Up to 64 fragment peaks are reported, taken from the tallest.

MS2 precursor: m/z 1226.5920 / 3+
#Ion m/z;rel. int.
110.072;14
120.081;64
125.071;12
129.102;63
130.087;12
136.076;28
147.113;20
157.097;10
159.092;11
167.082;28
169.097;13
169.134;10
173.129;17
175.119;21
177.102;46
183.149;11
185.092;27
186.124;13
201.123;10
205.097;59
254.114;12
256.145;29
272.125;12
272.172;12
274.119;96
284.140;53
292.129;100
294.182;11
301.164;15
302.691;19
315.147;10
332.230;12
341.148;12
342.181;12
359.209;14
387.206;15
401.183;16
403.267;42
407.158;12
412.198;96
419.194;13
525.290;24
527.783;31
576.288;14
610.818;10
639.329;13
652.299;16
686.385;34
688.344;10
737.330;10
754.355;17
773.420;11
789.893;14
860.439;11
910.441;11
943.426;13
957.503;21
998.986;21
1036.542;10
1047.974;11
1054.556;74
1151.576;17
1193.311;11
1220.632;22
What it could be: {"GFSLPWQINDGVLGVPSFSPSSSPS(ph)PPSSPADAGKK": "80%", "GFSLPWQINDGVLGVPSFSPSSS(ph)PSPPSSPADAGKK": "5%"}
The doubt is over which residue is modified.
Source protein: Cytoplasmic tRNA 2-thiolation protein 2 (NCS2, U9W2Q7); Taxon: Neurospora crassa; Measured neutral mass: 3676.754 Da
Matched peaks (top candidate): F immonium = 120.081, y1-H2O = 129.102, y1-NH3 = 130.087, y1 = 147.113, int(GV) = 157.097, W immonium = 159.092, int(PS-H2O) = 167.082, int(PA) = 169.097, int(SL-CO) = 173.129, a2 = 177.102, int(PS) = 185.092, int(GK) = 186.124, int(SL) = 201.123, b2 = 205.097, int(PW-CO) = 256.145, int(DGV) = 272.125, b3-H2O = 274.119, int(PW) = 284.140, b3 = 292.129, int(WQ) = 315.147, y3 = 332.230, y8 2+ = 387.206, y4 = 403.267, int(PWQ) = 412.198, int(PSFS) = 419.194, y11 2+ = 527.783, y13-H3PO4 2+ = 610.818, int(PWQIN) = 639.329, y7 = 686.385, b6 = 688.344, int(PWQIND) = 754.355, y8 = 773.420, y17-H3PO4 2+ = 789.893, y9 = 860.439, y10 = 957.503, y21-H3PO4 2+ = 998.986, y11-H2O = 1036.542, y21 2+ = 1047.974, y11 = 1054.556, y13-H3PO4 = 1220.632

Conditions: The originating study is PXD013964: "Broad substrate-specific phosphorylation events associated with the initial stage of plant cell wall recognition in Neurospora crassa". Sample species: Neurospora crassa. The sample: strain: FGSC 2489; genotype: wild type; medium: Vogel's salts, pre-grown on 2% sucrose; treatment: glucomannodextrins; dose: 2 mM; time: 2 minute; extract: IMAC phosphopeptide enrichment. Protein cleavage by trypsin. MS/MS acquired on Q Exactive.